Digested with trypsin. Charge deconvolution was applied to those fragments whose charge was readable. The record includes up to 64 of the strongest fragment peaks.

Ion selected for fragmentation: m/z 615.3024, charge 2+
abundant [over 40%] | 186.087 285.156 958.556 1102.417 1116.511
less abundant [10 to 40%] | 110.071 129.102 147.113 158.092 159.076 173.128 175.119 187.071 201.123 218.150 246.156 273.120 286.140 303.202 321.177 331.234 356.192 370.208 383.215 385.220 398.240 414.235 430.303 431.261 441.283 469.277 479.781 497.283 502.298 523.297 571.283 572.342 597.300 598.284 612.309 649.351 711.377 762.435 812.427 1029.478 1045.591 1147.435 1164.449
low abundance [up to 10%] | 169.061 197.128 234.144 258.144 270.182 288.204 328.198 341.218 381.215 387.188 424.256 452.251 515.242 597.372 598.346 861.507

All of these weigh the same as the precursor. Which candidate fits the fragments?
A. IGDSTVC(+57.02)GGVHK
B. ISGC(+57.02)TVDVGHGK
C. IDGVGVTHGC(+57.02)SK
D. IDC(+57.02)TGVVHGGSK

B.

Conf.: 99%
Annotation: 110.07 = immonium H, 129.10 = y1-18, 147.11 = y1, 173.13 = a2, 201.12 = b2, 258.14 = b3, 356.19 = y7^2, 497.28 = y5, 515.24 = y10^2, 612.31 = y6, 711.38 = y7, 812.43 = y8, 1029.48 = y10, 1116.51 = y11